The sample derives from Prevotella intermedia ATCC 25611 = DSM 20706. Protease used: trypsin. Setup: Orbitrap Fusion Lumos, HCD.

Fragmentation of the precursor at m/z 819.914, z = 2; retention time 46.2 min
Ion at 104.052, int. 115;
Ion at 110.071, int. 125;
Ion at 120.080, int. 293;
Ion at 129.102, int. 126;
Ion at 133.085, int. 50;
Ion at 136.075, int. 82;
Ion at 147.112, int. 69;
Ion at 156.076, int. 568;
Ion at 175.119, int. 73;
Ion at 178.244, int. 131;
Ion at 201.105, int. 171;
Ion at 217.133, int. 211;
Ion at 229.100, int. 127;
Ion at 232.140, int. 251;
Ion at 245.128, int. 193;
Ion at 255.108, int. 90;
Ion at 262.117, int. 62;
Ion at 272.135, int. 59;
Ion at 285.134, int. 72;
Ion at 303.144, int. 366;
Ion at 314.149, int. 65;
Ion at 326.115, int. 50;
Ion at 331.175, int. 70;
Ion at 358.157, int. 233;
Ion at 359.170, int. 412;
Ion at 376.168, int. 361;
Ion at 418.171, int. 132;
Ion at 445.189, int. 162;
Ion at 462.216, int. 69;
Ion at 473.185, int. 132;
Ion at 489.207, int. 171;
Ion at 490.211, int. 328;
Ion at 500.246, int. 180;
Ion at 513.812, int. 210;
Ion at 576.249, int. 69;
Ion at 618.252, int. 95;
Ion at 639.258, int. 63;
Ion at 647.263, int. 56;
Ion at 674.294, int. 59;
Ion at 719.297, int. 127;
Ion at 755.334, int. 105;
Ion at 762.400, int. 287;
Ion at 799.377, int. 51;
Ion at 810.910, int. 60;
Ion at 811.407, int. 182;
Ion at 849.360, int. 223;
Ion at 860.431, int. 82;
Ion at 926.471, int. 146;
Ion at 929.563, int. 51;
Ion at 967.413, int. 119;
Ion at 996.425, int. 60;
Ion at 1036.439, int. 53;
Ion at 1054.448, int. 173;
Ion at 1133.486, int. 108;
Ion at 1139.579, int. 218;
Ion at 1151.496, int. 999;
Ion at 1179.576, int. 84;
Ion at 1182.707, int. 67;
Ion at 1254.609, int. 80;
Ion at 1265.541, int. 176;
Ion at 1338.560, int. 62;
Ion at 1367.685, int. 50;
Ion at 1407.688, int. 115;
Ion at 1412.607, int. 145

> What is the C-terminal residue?
R, that is, arginine.

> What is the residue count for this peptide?
A total of 14 residues.

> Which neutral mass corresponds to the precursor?
(m/z − 1.00728) × 2 = 1637.813 Da.

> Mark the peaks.
Imm-F at 120.08; y1 at 175.12; y2 at 232.14; b2-NH3 at 255.11; b2 at 272.14; b4 at 500.25; y13^2 at 762.40; precursor-H2O^2 at 810.91; precursor-NH3^2 at 811.41; b7 at 860.43; y8 at 926.47; y10 at 1139.58; b10 at 1179.58; y11 at 1254.61; y12 at 1367.69; b12 at 1407.69

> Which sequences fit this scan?
DRIDNVFFATVEGR, probability 99%

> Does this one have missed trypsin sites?
missed=1; after R2.

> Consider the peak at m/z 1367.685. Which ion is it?
At m/z 1367.685: y12, corresponding to the last 12 residues (IDNVFFATVEGR), charge 1+.